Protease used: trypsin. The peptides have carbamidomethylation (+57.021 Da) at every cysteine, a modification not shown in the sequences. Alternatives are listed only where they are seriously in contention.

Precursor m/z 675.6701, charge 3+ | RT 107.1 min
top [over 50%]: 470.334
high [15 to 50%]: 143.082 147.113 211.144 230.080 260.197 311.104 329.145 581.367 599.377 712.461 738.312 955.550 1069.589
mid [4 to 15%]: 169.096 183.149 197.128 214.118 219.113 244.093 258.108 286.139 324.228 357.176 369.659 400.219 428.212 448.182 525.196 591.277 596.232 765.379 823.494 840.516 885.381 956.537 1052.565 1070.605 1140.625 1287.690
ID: AAADVYM(ox)FANDQLEPLIK
Chance of being right: 99%
Formula: C91H141N21O29S | Theoretical neutral mass: 2023.9925 Da | Precursor mass error: -2.0 ppm | Share of listed intensity explained: 88% | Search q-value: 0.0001 | Precursor neutral mass: 2023.988 Da
Fragment annotation: y1+ = 147.113 | y2+ = 260.197 | y4+ = 470.334 | y5+ = 599.377 | y6+ = 712.461 | y7+ = 840.516 | y8+ = 955.550 | y9+ = 1069.589 | y10+ = 1140.625 | y11+ = 1287.690 | b2+ = 143.082 | b3+ = 214.118 | b4+ = 329.145 | b5+ = 428.212 | b6+ = 591.277 | b7+ = 738.312 | b8+ = 885.381 | y5-H2O+ = 581.367 | y7-NH3+ = 823.494 | y9-NH3+ = 1052.565 | a5+ = 400.219 | PL-CO internal = 183.149 | PL internal = 211.144 | FA internal = 219.113 | DQ internal = 244.093 | AAD internal = 258.108 | ADV internal = 286.139 | YM(ox) internal = 311.104 | PLI internal = 324.228 | DQL internal = 357.176 | FAND internal = 448.182